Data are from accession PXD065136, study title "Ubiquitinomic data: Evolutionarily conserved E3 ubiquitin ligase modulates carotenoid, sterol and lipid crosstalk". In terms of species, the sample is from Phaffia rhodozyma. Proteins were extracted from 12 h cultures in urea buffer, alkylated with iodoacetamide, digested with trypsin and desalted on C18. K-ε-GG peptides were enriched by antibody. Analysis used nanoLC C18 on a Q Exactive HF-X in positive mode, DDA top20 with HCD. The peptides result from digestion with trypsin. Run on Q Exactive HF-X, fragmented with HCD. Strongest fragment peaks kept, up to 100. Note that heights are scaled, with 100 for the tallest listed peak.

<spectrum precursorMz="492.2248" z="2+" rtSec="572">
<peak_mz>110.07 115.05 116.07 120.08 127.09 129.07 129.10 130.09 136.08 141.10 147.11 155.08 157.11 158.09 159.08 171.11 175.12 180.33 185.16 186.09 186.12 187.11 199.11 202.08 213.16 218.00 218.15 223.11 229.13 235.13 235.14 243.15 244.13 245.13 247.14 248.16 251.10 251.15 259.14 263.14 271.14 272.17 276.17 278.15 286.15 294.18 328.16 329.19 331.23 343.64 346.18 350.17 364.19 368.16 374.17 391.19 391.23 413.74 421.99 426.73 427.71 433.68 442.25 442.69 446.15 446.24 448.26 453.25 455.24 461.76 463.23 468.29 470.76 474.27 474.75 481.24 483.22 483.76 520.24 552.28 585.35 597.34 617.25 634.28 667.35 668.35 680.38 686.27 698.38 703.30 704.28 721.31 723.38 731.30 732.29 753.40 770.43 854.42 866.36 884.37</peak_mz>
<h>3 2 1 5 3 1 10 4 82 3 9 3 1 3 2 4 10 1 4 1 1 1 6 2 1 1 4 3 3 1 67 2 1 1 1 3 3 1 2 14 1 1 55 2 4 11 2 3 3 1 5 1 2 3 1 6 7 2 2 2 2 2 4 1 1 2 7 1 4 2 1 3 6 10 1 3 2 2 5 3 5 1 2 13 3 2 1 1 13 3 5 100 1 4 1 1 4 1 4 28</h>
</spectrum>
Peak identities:
mz,ion
175.12,y1
276.17,y2
391.19,y3
520.24,y4
634.28,y5
721.31,y6
884.37,y7
442.69,y7^2
263.14,b2
350.17,b3
157.11,y1-H2O
158.09,y1-NH3
259.14,y2-NH3
374.17,y3-NH3
617.25,y5-NH3
703.30,y6-H2O
704.28,y6-NH3
866.36,y7-H2O
433.68,y7-H2O^2
245.13,b2-H2O
235.14,a2
483.22,precursor-H2O^2
202.08,internal SN
223.11,internal YS-CO
251.10,internal YS
446.15,internal SNED
136.08,immonium Y
Best match: VYSNEDTR
Reliability: firm, 99%
Modifications: none
Formula: C40H62N12O17
Precursor mass error: -0.6 ppm
Cleavages seen: 7 of 7
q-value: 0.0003
Stretches of unproven order: none